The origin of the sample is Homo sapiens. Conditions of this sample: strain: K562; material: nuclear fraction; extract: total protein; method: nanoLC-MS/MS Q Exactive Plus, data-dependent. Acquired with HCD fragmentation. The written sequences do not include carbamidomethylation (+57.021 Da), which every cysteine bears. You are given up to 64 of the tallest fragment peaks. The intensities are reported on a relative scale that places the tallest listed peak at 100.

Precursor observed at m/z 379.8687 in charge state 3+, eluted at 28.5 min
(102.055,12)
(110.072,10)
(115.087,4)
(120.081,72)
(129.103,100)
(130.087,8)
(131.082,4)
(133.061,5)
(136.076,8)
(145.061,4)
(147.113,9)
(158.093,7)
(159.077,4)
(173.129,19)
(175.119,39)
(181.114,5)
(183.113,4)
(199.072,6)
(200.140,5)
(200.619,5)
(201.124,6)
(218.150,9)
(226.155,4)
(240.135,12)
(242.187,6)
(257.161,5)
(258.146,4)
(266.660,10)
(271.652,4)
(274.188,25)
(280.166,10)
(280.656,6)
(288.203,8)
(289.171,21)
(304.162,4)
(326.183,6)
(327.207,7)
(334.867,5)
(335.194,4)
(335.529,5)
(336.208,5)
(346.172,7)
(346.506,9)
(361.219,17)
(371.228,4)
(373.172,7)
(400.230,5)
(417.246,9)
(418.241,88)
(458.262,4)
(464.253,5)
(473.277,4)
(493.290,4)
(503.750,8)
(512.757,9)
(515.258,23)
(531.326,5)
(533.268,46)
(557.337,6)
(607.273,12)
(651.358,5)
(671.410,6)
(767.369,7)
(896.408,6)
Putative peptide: LKESFDGSVR
Conf.: 99%
Molecular formula: C49H80N14O17
Calculated mass: 1136.5826 Da
Share of listed intensity explained: 52%
Backbone bonds with an ion: 9 of 9
Protein match: Nucleolin (NCL, P19338)
Location: 588-597
Precursor neutral mass: 1136.584 Da
Fragment matches:
418.241,y4
120.081,imm F
533.268,y5
175.119,y1
274.188,y2
515.258,y5-H2O
361.219,y3
240.135,int KE-H2O
102.055,imm E
512.757,y9++
503.750,y9-H2O++
158.093,y1-NH3
767.369,y7
896.408,y8
242.187,b2
181.114,y3++
200.619,y4-H2O++
400.230,y4-H2O
257.161,y2-NH3
458.262,b4
258.146,int KE
371.228,b3
145.061,int GS